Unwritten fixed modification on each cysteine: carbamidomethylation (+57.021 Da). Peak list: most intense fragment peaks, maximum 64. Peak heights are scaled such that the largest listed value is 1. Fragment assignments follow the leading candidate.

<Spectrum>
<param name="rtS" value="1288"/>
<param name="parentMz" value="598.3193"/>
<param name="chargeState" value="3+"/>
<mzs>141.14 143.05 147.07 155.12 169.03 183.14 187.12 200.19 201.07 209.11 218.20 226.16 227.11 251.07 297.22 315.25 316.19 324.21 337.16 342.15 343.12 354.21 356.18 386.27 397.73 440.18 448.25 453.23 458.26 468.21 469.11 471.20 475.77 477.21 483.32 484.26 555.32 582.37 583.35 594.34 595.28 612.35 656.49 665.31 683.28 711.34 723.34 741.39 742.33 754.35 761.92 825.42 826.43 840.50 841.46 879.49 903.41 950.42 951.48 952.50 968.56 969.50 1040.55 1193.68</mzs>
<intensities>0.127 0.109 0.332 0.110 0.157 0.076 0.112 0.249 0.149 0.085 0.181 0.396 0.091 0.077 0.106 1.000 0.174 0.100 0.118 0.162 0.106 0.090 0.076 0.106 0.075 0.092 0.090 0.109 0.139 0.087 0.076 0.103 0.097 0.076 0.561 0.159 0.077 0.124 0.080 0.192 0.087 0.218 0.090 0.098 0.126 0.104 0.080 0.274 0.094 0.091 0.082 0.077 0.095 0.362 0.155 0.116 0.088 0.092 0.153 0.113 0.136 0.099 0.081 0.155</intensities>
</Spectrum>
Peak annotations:
- y1, 147.07
- y2, 218.20
- y3, 315.25
- y4, 386.27
- y5, 483.32
- y6, 612.35
- y7, 741.39
- y8, 840.50
- y9, 968.56
- y11, 1193.68
- y14++, 761.92
- y15++, 826.43
- b2, 143.05
- b4, 342.15
- b5, 471.20
- b8, 825.42
- b9++, 477.21
- y2-H2O, 200.19
- y3-H2O, 297.22
- y6-H2O, 594.34
- y7-H2O, 723.34
- y9-NH3, 951.48
- b4-H2O, 324.21
- b5-H2O, 453.23
- b11-H2O++ or b6-H2O, 582.37
- y5 isotope, 484.26
- y6-H2O isotope, 595.28
- y7 isotope, 742.33
- y8 isotope, 841.46
- y9-NH3 isotope, 952.50
- y9 isotope, 969.50
Suggested sequence: AAKAEEPKQVEEPAPAK (confidence 99%)
PTMs: none; Formula: C78H129N21O27; Error: -0.3 ppm; Cleavages seen: 14 of 16; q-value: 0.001; Protein: Uncharacterized protein (CHLRE_02g081250v5, A0A2K3E0L8); Residues: 399-415; Residues the ladder does not order: P7-K8

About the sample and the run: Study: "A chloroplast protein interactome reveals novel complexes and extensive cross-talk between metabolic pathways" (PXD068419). The biological source of the sample is Chlamydomonas reinhardtii. Conditions of this sample: material: cells; genotype: expressing Venus-3xFLAG-tagged chloroplast protein; treatment: anti-FLAG affinity purification; medium: TP medium, air bubbling, 150 umol photons m-2 s-1 light; extract: FLAG pull-down eluate, in-gel tryptic digest. Cleavage enzyme: trypsin. Measured on Orbitrap Fusion Lumos. Expect fragment mass errors of up to 0.5 m/z.